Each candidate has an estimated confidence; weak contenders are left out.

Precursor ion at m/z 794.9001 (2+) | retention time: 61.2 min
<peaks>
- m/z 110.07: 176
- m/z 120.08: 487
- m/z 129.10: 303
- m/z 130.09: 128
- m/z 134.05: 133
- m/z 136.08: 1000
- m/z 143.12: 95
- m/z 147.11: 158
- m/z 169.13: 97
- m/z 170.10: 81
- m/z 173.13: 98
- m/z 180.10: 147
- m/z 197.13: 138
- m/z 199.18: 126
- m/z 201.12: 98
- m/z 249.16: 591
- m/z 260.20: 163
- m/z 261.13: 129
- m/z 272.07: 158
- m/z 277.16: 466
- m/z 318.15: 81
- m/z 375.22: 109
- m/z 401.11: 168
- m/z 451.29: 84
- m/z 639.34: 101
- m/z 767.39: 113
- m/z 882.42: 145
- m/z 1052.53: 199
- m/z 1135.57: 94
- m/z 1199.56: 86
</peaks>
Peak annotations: 147.11 (y(1)); 260.20 (y(2)); 375.22 (y(3)); 639.34 (y(5)); 767.39 (y(7)); 882.42 (y(8)); 1052.53 (y(10)); 1199.56 (y(11)); 277.16 (b(2)); 129.10 (y(1)-H2O); 130.09 (y(1)-NH3); 1135.57 (y(11)-CH4SO); 249.16 (a(2)); 261.13 (int IM(ox)); 318.15 (int IM(ox)G); 136.08 (imm Y)
Putative peptide: YLIM(ox)GLDGATYDLK
Conf.: confident
Competing matches: nothing close
Modified residues: oxidation on M4
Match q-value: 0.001
Protein match: C4a anaphylatoxin (LOC100059239, A0A9L0R7H5)
Protein positions: 1683-1696
Organism: Equus caballus
Measured neutral mass: 1587.786 Da
Specificity: one end was not made by the enzyme
Residues whose order the peaks leave open: Y1-L2, G5-L6, G8-A9, T10-Y11

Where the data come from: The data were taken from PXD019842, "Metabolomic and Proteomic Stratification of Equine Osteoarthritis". Origin (species): Equus caballus. Digestion enzyme: trypsin. The mass spectrometer was Q Exactive.